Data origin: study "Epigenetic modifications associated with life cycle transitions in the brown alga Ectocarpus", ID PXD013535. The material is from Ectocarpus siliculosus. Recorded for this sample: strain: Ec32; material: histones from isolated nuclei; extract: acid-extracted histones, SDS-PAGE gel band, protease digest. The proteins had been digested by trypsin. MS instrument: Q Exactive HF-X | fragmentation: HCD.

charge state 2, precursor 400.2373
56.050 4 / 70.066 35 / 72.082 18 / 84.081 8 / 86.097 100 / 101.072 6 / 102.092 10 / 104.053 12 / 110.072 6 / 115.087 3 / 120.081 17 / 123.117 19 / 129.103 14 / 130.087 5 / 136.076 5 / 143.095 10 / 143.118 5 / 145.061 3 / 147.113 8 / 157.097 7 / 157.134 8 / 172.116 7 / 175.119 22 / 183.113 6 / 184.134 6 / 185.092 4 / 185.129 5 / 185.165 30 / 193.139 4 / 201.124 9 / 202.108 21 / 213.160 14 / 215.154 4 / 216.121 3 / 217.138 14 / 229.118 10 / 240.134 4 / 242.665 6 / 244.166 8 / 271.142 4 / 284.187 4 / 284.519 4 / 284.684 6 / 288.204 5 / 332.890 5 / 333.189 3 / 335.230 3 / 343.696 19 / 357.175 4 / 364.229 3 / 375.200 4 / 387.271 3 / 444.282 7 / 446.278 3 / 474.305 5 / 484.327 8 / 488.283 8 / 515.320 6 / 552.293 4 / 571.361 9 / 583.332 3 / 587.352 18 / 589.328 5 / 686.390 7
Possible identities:
- LDSPVLR (80%)
- LPDSIVR (20%)
Measured neutral mass: 798.460 Da
Fragment assignments for the first candidate:
m/z 70.066: imm P
m/z 72.082: imm V
m/z 86.097: imm L/I
m/z 175.119: y_1
m/z 201.124: a_2
m/z 229.118: b_2
m/z 242.665: y_4++
m/z 288.204: y_2
m/z 343.696: y_6++
m/z 387.271: y_3
m/z 484.327: y_4
m/z 571.361: y_5
m/z 686.390: y_6